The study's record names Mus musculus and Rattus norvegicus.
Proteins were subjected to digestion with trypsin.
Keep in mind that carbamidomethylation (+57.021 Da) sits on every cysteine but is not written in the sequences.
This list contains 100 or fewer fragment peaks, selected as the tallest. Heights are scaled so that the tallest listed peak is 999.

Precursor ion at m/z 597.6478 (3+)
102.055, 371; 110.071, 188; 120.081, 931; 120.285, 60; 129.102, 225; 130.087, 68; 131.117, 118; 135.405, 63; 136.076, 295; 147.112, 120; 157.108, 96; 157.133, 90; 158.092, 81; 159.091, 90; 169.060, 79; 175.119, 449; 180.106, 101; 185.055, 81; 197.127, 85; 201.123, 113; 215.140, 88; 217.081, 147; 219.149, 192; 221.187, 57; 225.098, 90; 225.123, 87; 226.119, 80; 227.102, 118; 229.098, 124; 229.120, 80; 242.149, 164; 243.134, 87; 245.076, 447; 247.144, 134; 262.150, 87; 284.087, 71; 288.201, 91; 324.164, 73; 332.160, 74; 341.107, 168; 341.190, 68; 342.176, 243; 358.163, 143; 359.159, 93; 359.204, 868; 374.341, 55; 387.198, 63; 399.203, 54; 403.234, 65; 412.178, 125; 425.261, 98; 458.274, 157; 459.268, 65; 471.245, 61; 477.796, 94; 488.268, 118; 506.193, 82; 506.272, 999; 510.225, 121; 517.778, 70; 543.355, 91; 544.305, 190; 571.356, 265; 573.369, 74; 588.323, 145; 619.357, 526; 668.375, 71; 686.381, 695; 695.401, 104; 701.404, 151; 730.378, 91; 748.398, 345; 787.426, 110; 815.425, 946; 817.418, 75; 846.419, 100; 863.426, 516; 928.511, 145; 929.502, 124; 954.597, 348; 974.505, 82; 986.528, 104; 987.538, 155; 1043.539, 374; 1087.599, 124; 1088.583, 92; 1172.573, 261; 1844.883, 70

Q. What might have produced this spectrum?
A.
#1 RLSTIDELDELFPSR: 99%

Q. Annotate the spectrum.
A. 102.055 (imm E); 120.081 (imm F); 157.108 (y1-H2O); 158.092 (y1-NH3); 175.119 (y1); 180.106 (y3++); 197.127 (TI-H2O internal); 201.123 (LS internal); 215.140 (TI internal); 217.081 (DE-CO internal); 225.123 (EL-H2O internal); 229.120 (ID internal); 243.134 (EL internal); 245.076 (DE internal); 262.150 (y2); 332.160 (FPS internal); 341.190 (y3-H2O); 342.176 (y3-NH3); 358.163 (IDE internal); 359.204 (y3); 458.274 (b4); 471.245 (IDEL internal); 506.272 (y4); 571.356 (b5); 619.357 (y5); 668.375 (b6-H2O); 686.381 (b6); 748.398 (y6); 787.426 (a7); 815.425 (b7); 863.426 (y7); 928.511 (b8); 1043.539 (b9); 1172.573 (b10)

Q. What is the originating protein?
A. SLIT and NTRK-like protein 4 (Slitrk4, Q810B8, Mus musculus), residues 739 to 753; number of other genes with the same peptide: 1.